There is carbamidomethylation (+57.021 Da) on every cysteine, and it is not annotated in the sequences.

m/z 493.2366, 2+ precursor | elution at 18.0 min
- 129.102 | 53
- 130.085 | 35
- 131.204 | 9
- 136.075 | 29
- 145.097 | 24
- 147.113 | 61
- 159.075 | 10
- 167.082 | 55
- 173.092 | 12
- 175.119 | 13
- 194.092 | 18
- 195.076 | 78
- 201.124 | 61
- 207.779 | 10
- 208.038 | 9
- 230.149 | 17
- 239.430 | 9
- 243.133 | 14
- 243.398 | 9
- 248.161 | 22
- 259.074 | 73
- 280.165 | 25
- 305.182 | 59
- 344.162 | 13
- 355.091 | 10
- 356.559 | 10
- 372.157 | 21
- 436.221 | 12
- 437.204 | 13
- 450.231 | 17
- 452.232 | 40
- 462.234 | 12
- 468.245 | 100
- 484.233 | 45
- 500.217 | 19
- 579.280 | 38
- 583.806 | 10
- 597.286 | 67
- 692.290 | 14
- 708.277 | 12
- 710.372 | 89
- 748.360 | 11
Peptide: QM(ox)IEYGTK (confidence 0.99)
Molecular formula: C42H68N10O15S | Monoisotopic mass: 984.4586 Da | Precursor error: +0.0 ppm | Backbone bonds with an ion: 6 of 7 | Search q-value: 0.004
Fragment matches: 147.113 = y1 | 248.161 = y2 | 305.182 = y3 | 468.245 = y4 | 597.286 = y5 | 710.372 = y6 | 129.102 = y1-H2O | 130.085 = y1-NH3 | 230.149 = y2-H2O | 450.231 = y4-H2O | 579.280 = y5-H2O | 259.074 = b2-NH3 | 372.157 = b3-NH3 | 500.217 = b4-H2O | 484.233 = precursor-H2O(2+) | 159.075 = internal-GT | 243.133 = internal-IE | 136.075 = imm Y

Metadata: Proteolytic enzyme: trypsin. Measured on Q Exactive HF (HCD).